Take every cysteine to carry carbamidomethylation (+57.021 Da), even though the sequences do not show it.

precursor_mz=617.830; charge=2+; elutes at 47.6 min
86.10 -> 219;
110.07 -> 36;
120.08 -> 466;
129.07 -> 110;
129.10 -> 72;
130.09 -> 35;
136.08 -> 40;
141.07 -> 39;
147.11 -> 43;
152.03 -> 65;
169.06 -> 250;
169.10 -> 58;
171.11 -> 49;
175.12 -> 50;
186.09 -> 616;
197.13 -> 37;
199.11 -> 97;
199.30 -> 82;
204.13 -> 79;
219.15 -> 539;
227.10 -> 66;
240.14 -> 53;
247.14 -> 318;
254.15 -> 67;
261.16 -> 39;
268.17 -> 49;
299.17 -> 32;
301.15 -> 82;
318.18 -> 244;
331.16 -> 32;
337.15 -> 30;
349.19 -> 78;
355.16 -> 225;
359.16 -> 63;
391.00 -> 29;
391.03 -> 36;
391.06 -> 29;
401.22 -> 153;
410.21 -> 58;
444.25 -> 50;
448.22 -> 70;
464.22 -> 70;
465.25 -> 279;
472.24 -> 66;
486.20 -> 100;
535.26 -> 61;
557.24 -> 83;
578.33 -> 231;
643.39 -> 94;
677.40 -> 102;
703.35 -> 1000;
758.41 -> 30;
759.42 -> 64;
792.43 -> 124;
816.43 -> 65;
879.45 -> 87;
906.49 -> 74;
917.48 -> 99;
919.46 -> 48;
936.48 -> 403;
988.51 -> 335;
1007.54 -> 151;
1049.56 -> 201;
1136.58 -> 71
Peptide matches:
1. GQLGSDVLFNGK: 90%
Chemical formula: C54H87N15O18; Calculated mass: 1233.6354 Da; Cleavages seen: 10 of 11; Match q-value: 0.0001; Observed mass: 1233.645 Da
Labelled peaks: 86.10 is immonium L/I, 120.08 is immonium F, 129.10 is y1-H2O, 130.09 is y1-NH3, 147.11 is y1, 169.06 is b2-NH3, 171.11 is internal LG, 186.09 is b2, 204.13 is y2, 261.16 is internal LF, 299.17 is b3, 301.15 is y3-NH3, 318.18 is y3, 359.16 is internal GSDV, 448.22 is y4-NH3, 465.25 is y4, 578.33 is y5, 677.40 is y6, 792.43 is y7, 879.45 is y8, 917.48 is b9, 919.46 is y9-NH3, 936.48 is y9, 1049.56 is y10

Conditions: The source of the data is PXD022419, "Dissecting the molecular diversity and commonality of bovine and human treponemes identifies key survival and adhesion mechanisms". The sample: organism: Treponema phagedenis; material: cell pellet. Digestion was done with trypsin. The data come from Q Exactive.